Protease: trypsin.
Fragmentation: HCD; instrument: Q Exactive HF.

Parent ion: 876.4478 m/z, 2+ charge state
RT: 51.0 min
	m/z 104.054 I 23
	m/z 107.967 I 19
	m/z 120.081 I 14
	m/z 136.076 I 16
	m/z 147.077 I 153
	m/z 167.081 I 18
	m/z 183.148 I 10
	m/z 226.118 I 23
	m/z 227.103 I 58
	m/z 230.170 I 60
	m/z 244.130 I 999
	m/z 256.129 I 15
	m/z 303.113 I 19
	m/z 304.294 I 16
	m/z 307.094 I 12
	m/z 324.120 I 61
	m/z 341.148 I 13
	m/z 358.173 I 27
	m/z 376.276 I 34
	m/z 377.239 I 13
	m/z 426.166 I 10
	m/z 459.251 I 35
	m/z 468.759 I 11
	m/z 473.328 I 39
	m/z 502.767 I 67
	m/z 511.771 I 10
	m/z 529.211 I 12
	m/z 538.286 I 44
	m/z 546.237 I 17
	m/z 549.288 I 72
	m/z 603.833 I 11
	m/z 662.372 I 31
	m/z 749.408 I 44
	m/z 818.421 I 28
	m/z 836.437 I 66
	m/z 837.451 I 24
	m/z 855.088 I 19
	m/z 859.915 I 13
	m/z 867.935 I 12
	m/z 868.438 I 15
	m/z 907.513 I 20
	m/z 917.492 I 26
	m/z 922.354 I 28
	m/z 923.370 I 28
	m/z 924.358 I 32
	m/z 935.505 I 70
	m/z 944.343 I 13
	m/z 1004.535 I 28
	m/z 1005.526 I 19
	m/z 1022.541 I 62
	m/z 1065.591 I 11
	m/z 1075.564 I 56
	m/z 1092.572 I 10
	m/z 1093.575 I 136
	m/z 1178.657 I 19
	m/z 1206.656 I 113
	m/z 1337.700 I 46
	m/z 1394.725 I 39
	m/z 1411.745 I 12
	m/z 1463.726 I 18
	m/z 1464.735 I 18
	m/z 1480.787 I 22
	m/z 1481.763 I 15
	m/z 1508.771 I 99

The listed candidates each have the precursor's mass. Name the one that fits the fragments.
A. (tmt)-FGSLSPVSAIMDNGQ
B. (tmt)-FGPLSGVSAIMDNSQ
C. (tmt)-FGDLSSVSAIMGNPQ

The peptide is (tmt)-FGDLSSVSAIMGNPQ (C).

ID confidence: 0.99
Ion assignments: 147.077 -> y1, 244.130 -> y2, 358.173 -> y3, 546.237 -> y5, 377.239 -> b1, 549.288 -> b3, 662.372 -> b4, 749.408 -> b5, 836.437 -> b6, 935.505 -> b7, 1022.541 -> b8, 1093.575 -> b9, 1206.656 -> b10, 1337.700 -> b11, 1394.725 -> b12, 1508.771 -> b13, 226.118 -> y2-H2O, 227.103 -> y2-NH3, 341.148 -> y3-NH3, 529.211 -> y5-NH3, 818.421 -> b6-H2O, 917.492 -> b7-H2O, 1004.535 -> b8-H2O, 1075.564 -> b9-H2O, 907.513 -> a7, 1178.657 -> a10, 867.935 -> precursor-NH3 2+, 303.113 -> MGN internal, 104.054 -> immonium M, 120.081 -> immonium F, 230.170 -> tag ion, 868.438 -> precursor-NH3 2+ M+1